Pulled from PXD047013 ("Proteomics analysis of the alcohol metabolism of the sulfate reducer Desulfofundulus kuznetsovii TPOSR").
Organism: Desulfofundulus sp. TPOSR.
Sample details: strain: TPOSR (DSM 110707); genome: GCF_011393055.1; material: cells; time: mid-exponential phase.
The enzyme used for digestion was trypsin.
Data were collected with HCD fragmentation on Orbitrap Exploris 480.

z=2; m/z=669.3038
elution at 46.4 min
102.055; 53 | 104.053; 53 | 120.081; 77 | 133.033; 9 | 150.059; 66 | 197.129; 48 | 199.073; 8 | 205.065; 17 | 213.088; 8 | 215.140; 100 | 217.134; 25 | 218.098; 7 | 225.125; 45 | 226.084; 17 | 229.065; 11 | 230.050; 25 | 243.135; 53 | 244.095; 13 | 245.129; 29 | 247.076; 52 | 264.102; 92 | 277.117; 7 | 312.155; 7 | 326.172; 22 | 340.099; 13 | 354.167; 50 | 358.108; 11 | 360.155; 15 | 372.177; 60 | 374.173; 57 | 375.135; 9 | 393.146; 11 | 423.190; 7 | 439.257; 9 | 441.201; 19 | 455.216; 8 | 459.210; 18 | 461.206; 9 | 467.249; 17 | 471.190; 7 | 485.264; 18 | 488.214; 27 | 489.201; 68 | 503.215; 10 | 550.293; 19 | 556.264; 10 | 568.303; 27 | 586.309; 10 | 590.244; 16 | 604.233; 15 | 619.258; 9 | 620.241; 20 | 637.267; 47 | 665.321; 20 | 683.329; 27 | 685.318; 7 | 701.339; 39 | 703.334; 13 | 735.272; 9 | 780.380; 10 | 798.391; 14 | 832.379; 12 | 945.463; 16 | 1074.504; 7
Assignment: EIELTDPFENM
Conf.: 99%
Modified residues: none
Formula: C58H88N12O22S
Error: +5.5 ppm
Bond coverage: 9 of 10
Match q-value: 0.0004
Specificity: one end was not made by the enzyme
Labelled peaks: 215.140 is a(2); 264.102 is y(2); 120.081 is immonium F; 489.201 is internal-DPFE; 150.059 is y(1); 372.177 is b(3); 374.173 is internal-PFE; 102.055 is a(1); 104.053 is immonium M; 243.135 is b(2); 247.076 is y(2)-NH3; 354.167 is b(3)-H2O; 637.267 is y(5); 225.125 is b(2)-H2O; 701.339 is b(6); 245.129 is internal-PF; 488.214 is internal-PFEN; 683.329 is b(6)-H2O; 568.303 is b(5)-H2O; 217.134 is internal-PF-CO; 620.241 is y(5)-NH3; 485.264 is b(4); 459.210 is internal-ELTD; 226.084 is internal-EN-H2O; 467.249 is b(4)-H2O; 945.463 is b(8); 360.155 is internal-DPF; 798.391 is b(7); 244.095 is internal-EN; 393.146 is y(3); 586.309 is b(5); 780.380 is b(7)-H2O; 735.272 is y(6)-NH3; 619.258 is y(5)-H2O; 375.135 is y(3)-H2O; 461.206 is internal-TDPF; 213.088 is internal-DP; 1074.504 is b(9); 277.117 is internal-FE